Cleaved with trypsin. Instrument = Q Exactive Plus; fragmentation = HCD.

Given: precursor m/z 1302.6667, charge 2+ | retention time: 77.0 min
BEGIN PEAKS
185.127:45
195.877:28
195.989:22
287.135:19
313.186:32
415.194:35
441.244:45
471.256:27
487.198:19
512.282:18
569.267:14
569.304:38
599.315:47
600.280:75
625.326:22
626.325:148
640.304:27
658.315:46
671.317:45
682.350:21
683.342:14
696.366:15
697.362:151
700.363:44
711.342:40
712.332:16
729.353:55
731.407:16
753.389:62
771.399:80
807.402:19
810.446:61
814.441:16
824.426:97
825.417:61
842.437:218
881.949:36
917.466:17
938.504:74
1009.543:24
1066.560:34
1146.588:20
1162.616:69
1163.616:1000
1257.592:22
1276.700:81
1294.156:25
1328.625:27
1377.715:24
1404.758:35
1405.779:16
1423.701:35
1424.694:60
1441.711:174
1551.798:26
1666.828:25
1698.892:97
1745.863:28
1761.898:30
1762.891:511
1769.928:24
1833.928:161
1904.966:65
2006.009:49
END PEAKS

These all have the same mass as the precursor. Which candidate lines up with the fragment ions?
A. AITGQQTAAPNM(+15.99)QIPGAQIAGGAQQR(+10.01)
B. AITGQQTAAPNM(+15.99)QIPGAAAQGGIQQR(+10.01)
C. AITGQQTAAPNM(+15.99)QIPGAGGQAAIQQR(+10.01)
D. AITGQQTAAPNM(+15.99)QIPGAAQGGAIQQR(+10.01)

Final answer: A, AITGQQTAAPNM(+15.99)QIPGAQIAGGAQQR(+10.01). b and y ions matched in the spectrum: 29 for A, 24 for B, 24 for C and 24 for D.

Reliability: confident
Interpreted peaks:
| m/z | ion |
|---|---|
| 1163.616 | y12 |
| 1762.891 | y17 |
| 842.437 | b9 |
| 1441.711 | b14 |
| 1833.928 | y18 |
| 697.362 | y7 |
| 626.325 | y6 |
| 824.426 | b9-H2O |
| 1698.892 | y17-CH4SO |
| 1276.700 | y13 |
| 771.399 | b8 |
| 600.280 | int. PNM(+15.99)QI |
| 938.504 | y9 |
| 1904.966 | y19 |
| 753.389 | b8-H2O |
| 825.417 | b9-NH3 |
| 810.446 | y8 |
| 1424.694 | b14-NH3 |
| 2006.009 | y20 |
| 599.315 | b6 |
| 185.127 | b2 |
| 441.244 | y3 |
| 700.363 | b7 |
| 569.304 | y5 |
| 881.949 | y17++ |
| 1404.758 | y14 |
| 1423.701 | b14-H2O |
| 415.194 | int. TGQQ |
| 1066.560 | y11 |
| 313.186 | y2 |
| 1745.863 | y17-NH3 |
| 471.256 | b5 |
| 1328.625 | b13 |
| 1551.798 | y15 |
| 1294.156 | prec-NH3++ |
| 1666.828 | b17 |
| 1769.928 | y18-CH4SO |
| 1009.543 | y10 |
| 1377.715 | b14-CH4SO |
| 682.350 | b7-H2O |
| 1146.588 | y12-NH3 |
| 287.135 | int. TGQ |
| 487.198 | int. PNM(+15.99)Q |
| 512.282 | y4 |
| 917.466 | y18++ |
| 814.441 | a9 |
| 683.342 | b7-NH3 |